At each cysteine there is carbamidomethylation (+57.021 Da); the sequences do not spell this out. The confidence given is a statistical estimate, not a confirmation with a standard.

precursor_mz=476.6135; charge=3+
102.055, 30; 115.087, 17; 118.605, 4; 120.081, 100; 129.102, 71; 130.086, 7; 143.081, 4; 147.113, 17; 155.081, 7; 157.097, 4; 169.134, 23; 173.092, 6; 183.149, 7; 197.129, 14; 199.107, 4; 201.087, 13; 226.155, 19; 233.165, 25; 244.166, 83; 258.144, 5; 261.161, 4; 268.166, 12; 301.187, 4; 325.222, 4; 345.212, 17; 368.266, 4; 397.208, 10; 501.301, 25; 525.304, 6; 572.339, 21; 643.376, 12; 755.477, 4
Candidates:
1) FLKPVAEAAGVTPK, 99%
Mods: none | Molecular formula: C67H110N16O18 | Monoisotopic mass: 1426.8184 Da | Explained intensity: 94% | Cleavages seen: 7 of 13 | Residues the ladder does not order: F1-L2, K3-E7, G10-V11
Fragment assignments:
102.055 → Imm-E
115.087 → internal AA-CO
120.081 → Imm-F
129.102 → y_1-H2O
130.086 → y_1-NH3
143.081 → internal AA
147.113 → y_1
157.097 → internal GV
169.134 → internal PV-CO
173.092 → internal AE-CO
197.129 → internal PV
199.107 → internal TP
201.087 → internal AE
226.155 → y_2-H2O
233.165 → a_2
244.166 → y_2
258.144 → internal GVT
261.161 → b_2
268.166 → internal PVA
325.222 → internal KPV
345.212 → y_3
397.208 → internal PVAE
501.301 → y_5
572.339 → y_6
643.376 → y_7

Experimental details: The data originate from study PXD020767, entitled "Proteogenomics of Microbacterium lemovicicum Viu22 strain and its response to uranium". Sample: Microbacterium sp. LEw-1055. Experimental condition: strain: Viu22. The proteins were cleaved with trypsin. These spectra were measured on Q Exactive HF.